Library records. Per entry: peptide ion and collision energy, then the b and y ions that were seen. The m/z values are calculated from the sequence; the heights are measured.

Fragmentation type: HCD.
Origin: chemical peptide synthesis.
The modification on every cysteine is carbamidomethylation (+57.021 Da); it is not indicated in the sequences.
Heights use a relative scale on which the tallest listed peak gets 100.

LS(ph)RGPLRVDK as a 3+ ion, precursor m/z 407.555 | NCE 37
147.113: 100 <y1> | 181.108: 6 <y3++> | 262.140: 59 <y2> | 361.208: 34 <y3> | 364.227: 25 <y6++> | 392.737: 39 <y7++> | 470.788: 13 <y8++> | 517.309: 30 <y4> | 630.393: 18 <y5> | 727.446: 45 <y6>
784.468: 97 <y7>

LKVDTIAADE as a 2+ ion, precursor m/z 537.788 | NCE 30
148.060: 87 <y1> | 242.186: 14 <b2> | 263.087: 100 <y2> | 334.124: 13 <y3> | 335.710: 2 <b6++> | 341.255: 6 <b3> | 405.162: 13 <y4> | 406.747: 2 <b8++> | 456.282: 10 <b4> | 464.261: 3 <b9++>
518.246: 2 <y5> | 557.329: 11 <b5> | 670.413: 28 <b6> | 741.451: 23 <b7> | 812.488: 23 <b8> | 833.389: 2 <y8> | 927.515: 25 <b9> | 961.484: 3 <y9>

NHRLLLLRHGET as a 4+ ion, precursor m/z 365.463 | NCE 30
120.066: 40 <y1> | 204.609: 23 <b3++> | 252.109: 2 <b2> | 261.151: 26 <b4++> | 317.693: 14 <b5++> | 339.554: 6 <b8+++> | 374.235: 5 <b6++> | 385.240: 15 <b9+++> | 404.247: 10 <b10+++> | 408.210: 100 <b3>
413.233: 4 <y7++> | 443.188: 2 <y4> | 447.262: 5 <b11+++> | 469.775: 5 <y8++> | 508.827: 17 <b8++> | 521.294: 20 <b4> | 577.357: 7 <b9++> | 599.290: 3 <y5> | 605.868: 5 <b10++> | 634.378: 8 <b5>
712.374: 8 <y6> | 747.462: 3 <b6> | 825.458: 6 <y7> | 860.547: 2 <b7>

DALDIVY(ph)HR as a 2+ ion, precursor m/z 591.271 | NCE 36
175.119: 39 <y1> | 187.071: 64 <b2> | 300.155: 23 <b3> | 312.178: 16 <y2> | 327.642: 10 <y4++> | 384.184: 13 <y5++> | 415.182: 32 <b4> | 441.697: 9 <y6++> | 498.239: 6 <y7++> | 555.208: 53 <y3>
654.276: 100 <y4> | 767.360: 71 <y5> | 882.387: 95 <y6> | 995.471: 14 <y7>

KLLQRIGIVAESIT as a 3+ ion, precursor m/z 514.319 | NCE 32
120.066: 100 <y1> | 233.150: 6 <y2> | 242.186: 4 <b2> | 355.270: 4 <b3> | 405.271: 3 <b7++> | 461.813: 19 <b8++> | 511.348: 46 <b9++> | 546.866: 39 <b10++> | 611.388: 63 <b11++> | 639.430: 3 <b5>
654.904: 99 <b12++> | 711.446: 4 <b13++> | 752.514: 3 <b6> | 809.536: 4 <b7> | 922.620: 11 <b8> | 1021.688: 8 <b9> | 1092.725: 3 <b10> | 1221.768: 4 <b11> | 1308.800: 6 <b12>